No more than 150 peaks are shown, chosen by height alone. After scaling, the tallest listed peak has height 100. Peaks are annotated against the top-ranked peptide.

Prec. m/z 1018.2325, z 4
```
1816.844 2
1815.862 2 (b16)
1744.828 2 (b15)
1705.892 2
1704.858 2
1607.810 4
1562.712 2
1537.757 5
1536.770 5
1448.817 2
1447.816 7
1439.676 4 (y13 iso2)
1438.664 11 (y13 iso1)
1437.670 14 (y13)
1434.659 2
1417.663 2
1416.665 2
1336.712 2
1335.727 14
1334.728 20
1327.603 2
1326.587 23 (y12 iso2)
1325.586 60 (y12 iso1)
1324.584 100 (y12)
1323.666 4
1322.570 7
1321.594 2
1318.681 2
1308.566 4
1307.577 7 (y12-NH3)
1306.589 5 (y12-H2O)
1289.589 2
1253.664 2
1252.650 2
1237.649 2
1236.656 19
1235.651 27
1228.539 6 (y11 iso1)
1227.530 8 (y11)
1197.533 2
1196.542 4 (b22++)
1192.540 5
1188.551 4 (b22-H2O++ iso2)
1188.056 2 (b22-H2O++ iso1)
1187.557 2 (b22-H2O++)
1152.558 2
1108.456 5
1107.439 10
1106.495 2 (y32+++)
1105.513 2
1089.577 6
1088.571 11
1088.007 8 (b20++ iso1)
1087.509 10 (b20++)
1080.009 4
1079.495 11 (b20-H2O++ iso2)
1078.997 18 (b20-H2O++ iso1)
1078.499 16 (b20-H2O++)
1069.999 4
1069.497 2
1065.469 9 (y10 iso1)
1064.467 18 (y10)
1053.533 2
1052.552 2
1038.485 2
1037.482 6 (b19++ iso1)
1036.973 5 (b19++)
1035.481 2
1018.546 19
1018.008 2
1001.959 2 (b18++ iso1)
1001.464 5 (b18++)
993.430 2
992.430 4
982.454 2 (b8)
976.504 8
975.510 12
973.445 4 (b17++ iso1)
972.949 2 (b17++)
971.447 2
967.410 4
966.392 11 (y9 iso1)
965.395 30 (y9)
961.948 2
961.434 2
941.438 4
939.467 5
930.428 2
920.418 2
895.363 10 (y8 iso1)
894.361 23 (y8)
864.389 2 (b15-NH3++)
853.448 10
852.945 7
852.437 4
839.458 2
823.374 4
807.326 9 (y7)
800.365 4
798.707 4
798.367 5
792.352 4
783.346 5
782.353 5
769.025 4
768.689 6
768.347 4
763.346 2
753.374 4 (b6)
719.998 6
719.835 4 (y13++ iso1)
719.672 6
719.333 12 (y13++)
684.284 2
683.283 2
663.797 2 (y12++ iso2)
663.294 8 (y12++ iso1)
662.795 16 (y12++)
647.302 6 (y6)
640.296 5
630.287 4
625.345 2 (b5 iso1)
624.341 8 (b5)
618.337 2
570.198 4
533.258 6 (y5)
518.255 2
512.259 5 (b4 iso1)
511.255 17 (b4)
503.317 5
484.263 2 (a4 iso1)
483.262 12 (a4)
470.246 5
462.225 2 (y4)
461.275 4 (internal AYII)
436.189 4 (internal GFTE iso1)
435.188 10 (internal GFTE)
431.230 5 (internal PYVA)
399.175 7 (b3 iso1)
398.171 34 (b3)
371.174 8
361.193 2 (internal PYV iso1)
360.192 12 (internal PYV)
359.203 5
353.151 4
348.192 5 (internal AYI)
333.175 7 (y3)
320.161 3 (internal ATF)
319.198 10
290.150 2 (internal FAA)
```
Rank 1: YAYIIENDGFTEKAEAEGATFAAAVLPYVASC(cam)NAEDAK
Certainty: 0.99
Alternative assignments: n/a
Modifications: carbamidomethylation on C32 | Elemental formula: C181H269N43O62S | Intensity explained: 61% | Bonds covered: 23 of 37 | Protein match: Iron starvation induced protein (ISIP2A, B7FYL2) | Neutral mass: 4068.901 Da | Residues the ladder does not order: Y1-Y3, N7-D8, G9-E15, F21-A22, A23-V25, D36-K38

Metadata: Organism of origin: Phaeodactylum tricornutum. Recorded for this sample: material: cells. Digestion enzyme: trypsin. MS/MS acquired on Q Exactive Plus.